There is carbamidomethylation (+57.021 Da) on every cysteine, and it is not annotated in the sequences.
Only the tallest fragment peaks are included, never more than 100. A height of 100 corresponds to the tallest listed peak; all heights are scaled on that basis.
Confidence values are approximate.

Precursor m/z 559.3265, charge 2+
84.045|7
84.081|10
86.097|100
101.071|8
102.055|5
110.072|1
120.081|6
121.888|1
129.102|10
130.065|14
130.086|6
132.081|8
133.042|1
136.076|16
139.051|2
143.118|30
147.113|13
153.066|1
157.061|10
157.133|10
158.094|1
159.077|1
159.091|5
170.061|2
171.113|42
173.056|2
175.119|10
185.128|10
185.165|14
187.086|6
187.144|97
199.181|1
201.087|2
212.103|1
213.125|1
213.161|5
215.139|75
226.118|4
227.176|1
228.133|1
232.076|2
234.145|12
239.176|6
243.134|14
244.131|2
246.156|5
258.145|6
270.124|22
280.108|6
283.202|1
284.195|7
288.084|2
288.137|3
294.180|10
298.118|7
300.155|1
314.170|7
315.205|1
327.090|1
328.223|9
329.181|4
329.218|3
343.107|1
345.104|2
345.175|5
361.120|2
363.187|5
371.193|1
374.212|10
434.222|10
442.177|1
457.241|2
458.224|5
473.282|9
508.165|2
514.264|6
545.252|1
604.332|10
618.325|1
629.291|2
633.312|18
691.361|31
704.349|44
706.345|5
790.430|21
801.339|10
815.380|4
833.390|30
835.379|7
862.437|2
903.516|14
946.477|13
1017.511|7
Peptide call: TLIVSGLAESK
Confidence: firm
Also possible: none
Formula: C49H88N12O17 | Theoretical neutral mass: 1116.6390 Da | Cleavages seen: 8 of 10 | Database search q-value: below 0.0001 | Measured neutral mass: 1116.638 Da | Order taken from the database: T1-L2, G6-L7
Matched peaks: 84.045 = immonium E-H2O | 84.081 = immonium K-NH3 | 86.097 = immonium L/I | 102.055 = immonium E | 129.102 = y1-H2O | 130.086 = y1-NH3 | 147.113 = y1 | 157.133 = internal LA-CO | 185.128 = internal LA | 185.165 = internal IV-CO | 187.144 = a2 | 199.181 = internal LI-CO | 201.087 = internal AE | 213.161 = internal IV | 215.139 = b2 | 226.118 = internal VSG-H2O | 227.176 = internal LI | 234.145 = y2 | 244.131 = internal VSG | 258.145 = internal SGL | 314.170 = internal LAE | 328.223 = b3 | 329.181 = internal SGLA | 345.175 = y3-H2O | 363.187 = y3 | 371.193 = internal GLAE | 434.222 = y4 | 604.332 = y6 | 691.361 = y7 | 790.430 = y8 | 903.516 = y9
Probable second peptide in the scan: VALEACVQAR, 2+, precursor 558.79. Ions: 171.113 = b2 | 175.119 = y1 | 246.156 = y2 | 284.195 = b3 | 374.212 = y3 | 473.282 = y4 | 633.312 = y5 | 704.349 = y6 | 833.390 = y7 | 946.477 = y8 | 1017.511 = y9

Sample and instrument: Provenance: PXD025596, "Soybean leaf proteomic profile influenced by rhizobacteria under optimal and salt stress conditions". Sample species: Glycine max. Leaf protein extracted with a plant total protein kit after methanol/acetone washes, tryptic digestion, shotgun LC-MS/MS on Orbitrap, Mascot search against soybean RefSeq. Sample details: material: leaf; setting: growth chamber, vermiculite; time: 28 days after planting. Digestion was done with trypsin. The experiment used Q Exactive HF as its mass spectrometer.